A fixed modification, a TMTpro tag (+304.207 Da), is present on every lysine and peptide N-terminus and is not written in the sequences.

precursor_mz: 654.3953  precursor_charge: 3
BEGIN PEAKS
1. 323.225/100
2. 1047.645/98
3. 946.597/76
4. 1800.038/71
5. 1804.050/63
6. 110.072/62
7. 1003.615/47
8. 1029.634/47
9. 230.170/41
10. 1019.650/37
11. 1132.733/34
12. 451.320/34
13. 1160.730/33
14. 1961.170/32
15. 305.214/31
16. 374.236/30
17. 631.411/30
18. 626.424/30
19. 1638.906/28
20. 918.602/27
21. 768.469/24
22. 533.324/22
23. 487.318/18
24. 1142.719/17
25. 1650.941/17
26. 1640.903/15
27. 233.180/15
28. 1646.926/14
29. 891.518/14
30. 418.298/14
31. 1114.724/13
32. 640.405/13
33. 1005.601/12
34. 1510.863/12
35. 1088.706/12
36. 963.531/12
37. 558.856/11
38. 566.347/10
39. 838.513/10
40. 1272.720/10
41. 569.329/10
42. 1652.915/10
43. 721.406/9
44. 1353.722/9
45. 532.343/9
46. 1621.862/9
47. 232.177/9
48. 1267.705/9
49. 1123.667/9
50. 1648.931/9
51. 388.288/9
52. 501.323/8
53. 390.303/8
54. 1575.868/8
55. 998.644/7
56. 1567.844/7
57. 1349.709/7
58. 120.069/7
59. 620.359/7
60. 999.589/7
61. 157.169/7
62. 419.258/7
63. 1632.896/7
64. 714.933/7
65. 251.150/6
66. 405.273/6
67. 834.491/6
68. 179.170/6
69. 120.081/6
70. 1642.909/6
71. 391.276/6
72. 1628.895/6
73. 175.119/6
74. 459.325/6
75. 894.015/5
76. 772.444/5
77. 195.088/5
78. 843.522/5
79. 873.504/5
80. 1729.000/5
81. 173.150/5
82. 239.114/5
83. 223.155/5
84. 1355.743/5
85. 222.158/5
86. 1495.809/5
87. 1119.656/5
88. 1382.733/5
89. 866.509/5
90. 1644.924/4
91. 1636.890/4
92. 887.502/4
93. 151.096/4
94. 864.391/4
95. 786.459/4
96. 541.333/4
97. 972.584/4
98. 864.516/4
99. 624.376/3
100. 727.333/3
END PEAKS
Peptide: LDSTLEKDK
Confidence in the match: high
Mods: only the fixed ones; Chemical formula: C68[13C]21H152N14[15N]6O27; Precursor error: -1.1 ppm; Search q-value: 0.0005; Protein: Mitochondrial inner membrane m-AAA protease component AFG3L2 (AFG3L2, Q9Y4W6); Taxon: Homo sapiens; Neutral mass: 1960.164 Da; Order not fixed by the main ion series: none
Annotated peaks:
305.214	tag ion
390.303	a1
418.298	b1
451.320	y1
533.324	b2
566.347	y2
620.359	b3
714.933	y7++
721.406	b4
772.444	y8++
834.491	b5
963.531	b6
998.644	y3
1510.863	b8
1961.170	prec

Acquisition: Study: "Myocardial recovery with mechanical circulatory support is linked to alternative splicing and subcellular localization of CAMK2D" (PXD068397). The sample comes from Homo sapiens. Heart tissue reduced/alkylated (TCEP, chloroacetamide), SP3 Lys-C/trypsin digestion, TiO2 then Fe-NTA phosphopeptide enrichment, TMTpro labelling, high-pH reversed-phase fractionation into 12 fractions, nanoLC C18 on Q Exactive HF-X, DDA top15 HCD. Digestion enzyme: trypsin. Data acquired on Q Exactive HF-X. Note that fragments of known charge are reported as if singly charged.